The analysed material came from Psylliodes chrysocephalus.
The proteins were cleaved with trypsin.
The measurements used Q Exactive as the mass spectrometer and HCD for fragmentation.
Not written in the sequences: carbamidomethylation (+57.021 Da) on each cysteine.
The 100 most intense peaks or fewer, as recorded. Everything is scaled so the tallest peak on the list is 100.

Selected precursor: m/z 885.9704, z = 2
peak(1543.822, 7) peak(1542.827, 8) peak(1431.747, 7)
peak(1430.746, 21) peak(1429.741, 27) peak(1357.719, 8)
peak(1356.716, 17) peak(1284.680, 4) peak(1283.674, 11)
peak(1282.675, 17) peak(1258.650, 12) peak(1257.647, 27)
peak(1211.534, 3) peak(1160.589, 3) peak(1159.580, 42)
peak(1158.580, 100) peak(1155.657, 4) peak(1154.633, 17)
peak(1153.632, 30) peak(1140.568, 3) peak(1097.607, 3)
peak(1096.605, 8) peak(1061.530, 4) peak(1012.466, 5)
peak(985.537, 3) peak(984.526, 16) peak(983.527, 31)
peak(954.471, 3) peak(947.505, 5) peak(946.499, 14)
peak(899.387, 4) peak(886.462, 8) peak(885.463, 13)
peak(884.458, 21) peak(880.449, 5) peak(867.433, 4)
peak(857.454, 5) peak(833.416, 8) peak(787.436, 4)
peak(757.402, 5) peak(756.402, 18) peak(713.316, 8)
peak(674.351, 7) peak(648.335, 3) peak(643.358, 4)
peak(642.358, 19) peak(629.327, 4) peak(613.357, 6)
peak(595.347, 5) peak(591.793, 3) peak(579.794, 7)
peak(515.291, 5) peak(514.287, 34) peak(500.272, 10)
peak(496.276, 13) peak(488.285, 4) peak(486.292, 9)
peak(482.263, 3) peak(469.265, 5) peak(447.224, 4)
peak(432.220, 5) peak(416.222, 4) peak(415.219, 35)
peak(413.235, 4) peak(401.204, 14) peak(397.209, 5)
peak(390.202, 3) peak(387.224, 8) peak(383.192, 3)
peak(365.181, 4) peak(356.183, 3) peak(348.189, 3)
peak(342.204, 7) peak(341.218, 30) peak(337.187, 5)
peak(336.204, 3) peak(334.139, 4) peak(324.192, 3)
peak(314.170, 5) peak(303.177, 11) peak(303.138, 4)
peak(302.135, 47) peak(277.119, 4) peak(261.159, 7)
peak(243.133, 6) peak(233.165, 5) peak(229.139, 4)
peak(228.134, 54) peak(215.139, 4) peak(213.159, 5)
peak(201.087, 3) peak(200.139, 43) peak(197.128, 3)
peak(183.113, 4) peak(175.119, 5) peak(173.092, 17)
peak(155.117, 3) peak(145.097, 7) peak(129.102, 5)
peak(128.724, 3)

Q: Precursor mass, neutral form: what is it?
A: Neutral mass: 1769.926 Da; formula: (m/z − 1.00728) × 2.

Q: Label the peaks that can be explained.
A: 129.10 y1-H2O, 145.10 a2, 173.09 b2, 302.14 b3, 303.14 b3+i, 314.17 int AEI, 324.19 int EIV-H2O, 342.20 int EIV, 383.19 int PDIG, 387.22 a4, 397.21 b4-H2O, 415.22 b4, 416.22 b4+i, 486.29 a5, 496.28 b5-H2O, 514.29 b5, 515.29 b5+i, 579.79 y10(2+), 595.35 b6-H2O, 613.36 b6, 629.33 y11(2+), 648.34 y5, 833.42 y7, 946.50 y8, 947.51 y8+i, 1061.53 y9, 1140.57 y10-H2O, 1158.58 y10, 1159.58 y10+i, 1160.59 y10+2i, 1257.65 y11, 1258.65 y11+i, 1356.72 y12, 1357.72 y12+i

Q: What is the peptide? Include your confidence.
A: TAEIVVPDIGQSDWIK
Estimated confidence: confident
Likely also present: NIIFEGIVQNPLEQR (2+, m/z 885.48): 175.12 y1, 228.13 b2, 303.18 y2, 341.22 b3, 432.22 y3, 488.29 b4, 642.36 y5, 674.35 b6, 756.40 y6, 787.44 b7, 884.46 y7, 983.53 y8, 1096.61 y9, 1153.63 y10, 1282.68 y11, 1429.74 y12, 1542.83 y13